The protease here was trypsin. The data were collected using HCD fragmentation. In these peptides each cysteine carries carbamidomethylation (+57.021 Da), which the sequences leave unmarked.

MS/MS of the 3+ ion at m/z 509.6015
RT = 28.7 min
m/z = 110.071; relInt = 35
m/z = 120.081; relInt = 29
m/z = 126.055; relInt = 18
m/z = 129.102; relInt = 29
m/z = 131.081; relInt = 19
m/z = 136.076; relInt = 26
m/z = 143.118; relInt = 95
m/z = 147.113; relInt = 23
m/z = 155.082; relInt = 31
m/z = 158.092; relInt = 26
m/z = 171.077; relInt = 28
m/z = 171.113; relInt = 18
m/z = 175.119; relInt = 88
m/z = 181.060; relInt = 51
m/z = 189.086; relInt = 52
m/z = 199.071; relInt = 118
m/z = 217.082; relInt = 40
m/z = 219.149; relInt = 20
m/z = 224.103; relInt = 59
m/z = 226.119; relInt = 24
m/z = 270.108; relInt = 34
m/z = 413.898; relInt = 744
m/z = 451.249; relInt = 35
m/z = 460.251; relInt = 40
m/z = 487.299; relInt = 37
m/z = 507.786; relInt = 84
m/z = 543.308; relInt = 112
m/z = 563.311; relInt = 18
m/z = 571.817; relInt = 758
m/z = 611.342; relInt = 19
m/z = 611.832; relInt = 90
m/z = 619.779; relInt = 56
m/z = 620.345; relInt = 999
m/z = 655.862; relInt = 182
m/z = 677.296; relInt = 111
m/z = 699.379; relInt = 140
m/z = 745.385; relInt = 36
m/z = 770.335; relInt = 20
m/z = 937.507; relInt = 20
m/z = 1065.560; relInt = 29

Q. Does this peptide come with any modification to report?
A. No, nothing to report.

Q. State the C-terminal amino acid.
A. Arginine, i.e. R.

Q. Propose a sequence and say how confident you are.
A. ESAPGALREEALQR
Conf.: 99%
Competing matches: none close

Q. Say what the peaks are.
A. int(PG) at 155.082, y1-NH3 at 158.092, y1 at 175.119, a2 at 189.086, b2-H2O at 199.071, b2 at 217.082, int(APG) at 226.119, b3-H2O at 270.108, y11^3+ at 413.898, y7^2+ at 451.249, y4 at 487.299, y8^2+ at 507.786, y9^2+ at 543.308, y10-NH3^2+ at 563.311, y10^2+ at 571.817, y11-H2O^2+ at 611.342, y11-NH3^2+ at 611.832, y11^2+ at 620.345, y12^2+ at 655.862, y13^2+ at 699.379, y6 at 745.385